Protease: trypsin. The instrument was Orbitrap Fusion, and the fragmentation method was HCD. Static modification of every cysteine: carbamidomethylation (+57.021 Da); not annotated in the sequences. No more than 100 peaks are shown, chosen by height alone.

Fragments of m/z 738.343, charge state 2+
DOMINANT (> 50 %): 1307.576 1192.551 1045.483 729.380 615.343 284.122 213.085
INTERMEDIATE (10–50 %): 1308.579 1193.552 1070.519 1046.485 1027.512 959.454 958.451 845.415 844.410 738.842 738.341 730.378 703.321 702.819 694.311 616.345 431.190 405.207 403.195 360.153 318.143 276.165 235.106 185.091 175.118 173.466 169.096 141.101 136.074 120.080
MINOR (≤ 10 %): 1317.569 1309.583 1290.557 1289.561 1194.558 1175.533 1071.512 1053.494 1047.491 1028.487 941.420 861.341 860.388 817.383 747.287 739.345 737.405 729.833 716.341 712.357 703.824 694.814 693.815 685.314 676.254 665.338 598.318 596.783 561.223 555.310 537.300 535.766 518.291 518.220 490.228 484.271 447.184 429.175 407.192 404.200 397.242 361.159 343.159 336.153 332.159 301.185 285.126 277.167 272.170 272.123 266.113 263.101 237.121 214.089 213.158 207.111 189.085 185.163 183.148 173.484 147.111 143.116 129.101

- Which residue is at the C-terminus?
  It is arginine (R).

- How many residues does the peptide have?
  Residues: 13.

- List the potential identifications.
  APDFSNDNPLETR
Conf.: 0.99

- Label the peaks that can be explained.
  immonium F at 120.08; a2 at 141.10; b2 at 169.10; y1 at 175.12; int(PD-CO) at 185.09; int(FS-CO) at 207.11; int(PD) at 213.09; int(PD) M+1 at 214.09; int(FS) at 235.11; int(DF) at 263.10; b3-H2O at 266.11; y2 at 276.17; y2 M+1 at 277.17; b3 at 284.12; b3 M+1 at 285.13; int(PDF) at 360.15; int(PDF) M+1 at 361.16; a4 at 403.20; a4 M+1 at 404.20; y3 at 405.21; b4 at 431.19; int(PDFS) at 447.18; a5 at 490.23; b5 at 518.22; y4 at 518.29; int(PDFSN) at 561.22; y10++ at 596.78; y5-NH3 at 598.32; y5 at 615.34; y5 M+1 at 616.35; int(PDFSND) at 676.25; y12-H2O++ at 693.82; y12-NH3++ at 694.31; y12-NH3++ M+1 at 694.81; y12++ at 702.82; y12++ M+1 at 703.32; y12++ M+2 at 703.82; y6-NH3 at 712.36; y6 at 729.38; y6 M+1 at 730.38; precursor++ at 738.34; precursor++ M+1 at 738.84; precursor++ M+2 at 739.35; b7 at 747.29; y7 at 844.41; y7 M+1 at 845.42; y8-NH3 at 941.42; y8 at 958.45; y8 M+1 at 959.45; y9 at 1045.48; y9 M+1 at 1046.49; y9 M+2 at 1047.49; y10-NH3 at 1175.53; y10 at 1192.55; y10 M+1 at 1193.55; y10 M+2 at 1194.56; y11-H2O at 1289.56; y11-NH3 at 1290.56; y11 at 1307.58; y11 M+1 at 1308.58; y11 M+2 at 1309.58

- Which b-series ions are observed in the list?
  b2, b3, b4, b5 and b7.

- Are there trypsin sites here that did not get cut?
  None present.

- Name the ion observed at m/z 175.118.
  Peak m/z 175.118 -> y1: the last residue (R), charge 1+.

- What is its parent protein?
  Sodium/potassium-transporting ATPase subunit alpha-1 (H4Q32_005616, A0ABQ8N170), residues 336 to 348 (shared; other genes: 1).